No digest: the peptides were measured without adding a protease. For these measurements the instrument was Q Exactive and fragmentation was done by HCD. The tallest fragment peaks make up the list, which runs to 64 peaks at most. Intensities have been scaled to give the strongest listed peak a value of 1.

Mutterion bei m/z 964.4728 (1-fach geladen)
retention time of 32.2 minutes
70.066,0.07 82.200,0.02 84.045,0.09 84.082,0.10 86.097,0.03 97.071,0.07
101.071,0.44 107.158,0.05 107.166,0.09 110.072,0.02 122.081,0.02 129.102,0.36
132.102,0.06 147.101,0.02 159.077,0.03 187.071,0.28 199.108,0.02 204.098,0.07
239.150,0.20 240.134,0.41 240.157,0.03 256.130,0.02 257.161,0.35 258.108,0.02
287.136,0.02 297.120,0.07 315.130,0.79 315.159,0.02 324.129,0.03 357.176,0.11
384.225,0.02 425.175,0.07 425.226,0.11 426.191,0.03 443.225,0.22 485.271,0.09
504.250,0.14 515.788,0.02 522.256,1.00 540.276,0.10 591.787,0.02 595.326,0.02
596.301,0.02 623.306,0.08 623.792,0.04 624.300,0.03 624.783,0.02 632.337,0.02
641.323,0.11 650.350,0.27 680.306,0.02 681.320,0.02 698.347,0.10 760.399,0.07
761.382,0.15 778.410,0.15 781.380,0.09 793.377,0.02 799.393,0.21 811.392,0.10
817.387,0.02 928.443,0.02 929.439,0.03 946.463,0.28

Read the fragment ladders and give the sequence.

At charge 1+, a precursor m/z of 964.4728 gives a neutral mass of 963.466 Da.

y ions, from the C-terminus, starting at water plus a proton (19.018):
y ion 522.256: +503.238 = residues left unassigned
y ion 650.350: +128.094 = K
y ion 778.410: +128.060 = Q
MH+ exceeds the last y ion by 186.06, corresponding to a gap, perhaps W, or A + D, or E + G

b ladder, read from the N-terminal end, beginning with a proton (1.007):
b ion 187.071: +186.064 = a gap, perhaps W, or A + D, or E + G
b ion 315.130: +128.059 = Q
b ion 443.225: +128.095 = K
b ion 540.276: +97.051 = P
b ion 641.323: +101.047 = T
b ion 698.347: +57.024 = G
b ion 799.393: +101.046 = T
From the final b ion to the full peptide (MH+, water subtracted): 147.07 = F

So far the sequence reads [186.064]QKPTGTF, with masses in place of the unread parts.

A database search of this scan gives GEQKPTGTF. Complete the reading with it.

186.064: GE, 186.064 by calculation
Its calculated mass is 963.466 Da, and the precursor gives 963.466.

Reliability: 99%
Identified fragments: 522.256: y5+; 315.130: b3+; 101.071: immonium Q; 257.161: int QK; 946.463: precursor-H2O+; 187.071: b2+; 650.350: y6+; 443.225: b4+; 799.393: b8+; 761.382: y7-NH3+; 778.410: y7+; 504.250: y5-H2O+; 357.176: int PTGT; 641.323: b6+; 540.276: b5+; 698.347: b7+; 84.082: immonium K-NH3; 781.380: b8-H2O+; 84.045: immonium E-H2O; 760.399: y7-H2O+; 70.066: immonium P; 159.077: a2+; 624.300: b6-NH3+; 256.130: int PTG; 384.225: int KPTG; 199.108: int PT; 258.108: int EQ; 287.136: a3+; 632.337: y6-H2O+; 681.320: b7-NH3+